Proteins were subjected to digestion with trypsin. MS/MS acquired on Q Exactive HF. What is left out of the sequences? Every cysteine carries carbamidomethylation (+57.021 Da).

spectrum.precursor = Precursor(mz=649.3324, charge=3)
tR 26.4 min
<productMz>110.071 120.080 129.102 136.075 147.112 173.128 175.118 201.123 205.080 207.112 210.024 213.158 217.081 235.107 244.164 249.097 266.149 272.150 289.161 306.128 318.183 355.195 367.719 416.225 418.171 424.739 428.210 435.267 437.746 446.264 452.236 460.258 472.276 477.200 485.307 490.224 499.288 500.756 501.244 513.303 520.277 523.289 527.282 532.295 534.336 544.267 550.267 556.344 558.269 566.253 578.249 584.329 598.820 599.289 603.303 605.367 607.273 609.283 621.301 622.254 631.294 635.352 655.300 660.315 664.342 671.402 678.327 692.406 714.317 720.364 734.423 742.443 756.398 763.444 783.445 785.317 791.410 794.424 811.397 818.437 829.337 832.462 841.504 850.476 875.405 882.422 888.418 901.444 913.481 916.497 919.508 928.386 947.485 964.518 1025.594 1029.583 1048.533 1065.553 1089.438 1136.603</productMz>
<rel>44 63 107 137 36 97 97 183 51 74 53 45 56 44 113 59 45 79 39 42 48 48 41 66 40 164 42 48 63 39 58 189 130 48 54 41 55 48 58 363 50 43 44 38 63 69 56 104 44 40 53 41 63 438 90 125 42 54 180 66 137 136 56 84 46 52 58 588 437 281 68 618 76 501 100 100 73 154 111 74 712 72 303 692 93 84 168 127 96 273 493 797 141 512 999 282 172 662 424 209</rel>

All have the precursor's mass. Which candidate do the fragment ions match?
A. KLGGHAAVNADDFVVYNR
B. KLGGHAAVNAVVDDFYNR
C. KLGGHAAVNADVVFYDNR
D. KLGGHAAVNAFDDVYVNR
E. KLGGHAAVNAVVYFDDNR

Best fit: B
Matched b and y ions stand at 9 for A, 12 for B, 10 for C, 9 for D and 10 for E.

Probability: 99%
Fragment ions: 110.071 (H immonium), 120.080 (F immonium), 136.075 (Y immonium), 175.118 (y1), 289.161 (y2), 318.183 (b7^2), 367.719 (b8^2), 416.225 (b9-NH3^2), 424.739 (b9^2), 460.258 (b10^2), 599.289 (y4), 635.352 (b7), 714.317 (y5), 734.423 (b8), 829.337 (y6), 919.508 (b10)